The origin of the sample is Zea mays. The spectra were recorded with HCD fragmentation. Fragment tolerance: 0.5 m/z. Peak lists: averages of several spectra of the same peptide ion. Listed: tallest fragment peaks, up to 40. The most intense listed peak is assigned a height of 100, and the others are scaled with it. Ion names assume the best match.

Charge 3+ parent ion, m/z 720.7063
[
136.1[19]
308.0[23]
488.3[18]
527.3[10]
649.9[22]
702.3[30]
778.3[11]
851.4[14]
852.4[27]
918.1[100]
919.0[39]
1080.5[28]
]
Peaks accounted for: {"y(17)++": 918.1, "b(7)": 778.3, "y(10)-NH3": 1080.5, "y(16)-H2O++": 852.4, "a(8)": 851.4, "b(3)-H2O or y(5)++": 308.0}
Peptide matches:
1. DPIISDHTALPVEASARPDR, probability 60%